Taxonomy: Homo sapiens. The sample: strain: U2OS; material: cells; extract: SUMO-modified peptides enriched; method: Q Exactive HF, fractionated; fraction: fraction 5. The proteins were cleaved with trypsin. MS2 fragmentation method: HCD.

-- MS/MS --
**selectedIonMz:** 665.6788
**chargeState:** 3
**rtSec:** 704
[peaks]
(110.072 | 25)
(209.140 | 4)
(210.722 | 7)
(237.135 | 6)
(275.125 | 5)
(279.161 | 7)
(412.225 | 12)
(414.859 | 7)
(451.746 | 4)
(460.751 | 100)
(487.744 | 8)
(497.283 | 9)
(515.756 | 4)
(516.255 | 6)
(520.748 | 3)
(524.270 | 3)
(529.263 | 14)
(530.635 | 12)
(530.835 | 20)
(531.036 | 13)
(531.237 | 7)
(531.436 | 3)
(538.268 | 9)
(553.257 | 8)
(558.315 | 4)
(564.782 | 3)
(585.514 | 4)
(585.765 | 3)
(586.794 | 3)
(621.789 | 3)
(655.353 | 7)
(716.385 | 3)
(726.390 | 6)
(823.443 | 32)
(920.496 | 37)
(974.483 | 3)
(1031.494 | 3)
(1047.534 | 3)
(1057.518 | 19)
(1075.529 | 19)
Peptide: HVALHSASNGTPPAGTPPGAR
Conf.: 90%
Modifications: none | Chemical formula: C85H135N29O27 | Mass error: +3.2 ppm | Protein: Zinc finger and BTB domain-containing protein 20 (ZBTB20, Q9HC78) | Residues: 680-700 | Order not fixed by the main ion series: H1-V2, A3-H5, S6-A7, S8-G10, G15-T16, P17-R21
Peak annotations:
497.28  y5
655.35  y7
726.39  y8
823.44  y9
412.23  y9^2
920.50  y10
460.75  y10^2
237.14  b2
558.32  b5
716.39  b7
974.48  b10
487.74  b10^2
1075.53  b11
538.27  b11^2
586.79  b12^2
451.75  y10-H2O^2
1057.52  b11-H2O
529.26  b11-H2O^2
209.14  a2
1047.53  a11
110.07  imm(H)